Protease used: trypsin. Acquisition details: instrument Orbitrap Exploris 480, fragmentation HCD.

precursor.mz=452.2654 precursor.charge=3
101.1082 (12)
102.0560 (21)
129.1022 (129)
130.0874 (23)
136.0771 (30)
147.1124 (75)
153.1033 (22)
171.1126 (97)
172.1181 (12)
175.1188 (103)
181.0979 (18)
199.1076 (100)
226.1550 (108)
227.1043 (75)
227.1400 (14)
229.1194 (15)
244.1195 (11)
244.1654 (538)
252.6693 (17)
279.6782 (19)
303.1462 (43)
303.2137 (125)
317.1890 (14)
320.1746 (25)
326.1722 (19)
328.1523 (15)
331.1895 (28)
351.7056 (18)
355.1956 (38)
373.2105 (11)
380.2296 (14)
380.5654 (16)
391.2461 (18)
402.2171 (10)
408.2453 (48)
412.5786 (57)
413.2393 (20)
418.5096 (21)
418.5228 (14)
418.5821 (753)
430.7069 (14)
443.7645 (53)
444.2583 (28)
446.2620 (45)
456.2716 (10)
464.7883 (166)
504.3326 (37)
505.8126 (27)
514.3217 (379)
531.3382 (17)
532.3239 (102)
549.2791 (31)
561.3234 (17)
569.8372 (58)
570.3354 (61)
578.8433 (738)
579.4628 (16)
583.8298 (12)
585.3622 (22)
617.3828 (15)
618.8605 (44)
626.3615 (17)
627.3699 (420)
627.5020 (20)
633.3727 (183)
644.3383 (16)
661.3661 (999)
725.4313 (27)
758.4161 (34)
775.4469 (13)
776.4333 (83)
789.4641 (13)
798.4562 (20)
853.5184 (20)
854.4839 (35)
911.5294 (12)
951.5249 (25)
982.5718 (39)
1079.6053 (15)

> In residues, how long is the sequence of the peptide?
11 residues.

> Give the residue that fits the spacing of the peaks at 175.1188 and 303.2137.
Here the gap is 128.0949, a match for lysine (K) with its residue mass of 128.0950.

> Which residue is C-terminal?
The residue is arginine (R).

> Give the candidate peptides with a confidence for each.
* TPEVIIRNEKR - 0.99

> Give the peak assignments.
101.1082 [immonium K]; 102.0560 [immonium E]; 171.1126 [a2]; 172.1181 [a2 iso1]; 175.1188 [y1]; 181.0979 [b2-H2O]; 199.1076 [b2]; 303.2137 [y2]; 326.1722 [int. PEV]; 328.1523 [b3]; 351.7056 [y5++]; 408.2453 [y6++]; 418.5821 [y10+++]; 446.2620 [parent-H2O+++]; 456.2716 [y7-NH3++]; 464.7883 [y7++]; 505.8126 [y8-NH3++]; 514.3217 [y8++]; 569.8372 [y9-H2O++]; 570.3354 [y9-NH3++]; 578.8433 [y9++]; 618.8605 [y10-NH3++]; 627.3699 [y10++]; 798.4562 [y6-NH3]
Probable co-eluting peptide: YRVIEPK (2+, m/z 452.77): 147.1124 [y1]; 244.1654 [y2]; 373.2105 [y3]; 532.3239 [b4]; 585.3622 [y5]; 661.3661 [b5]; 758.4161 [b6]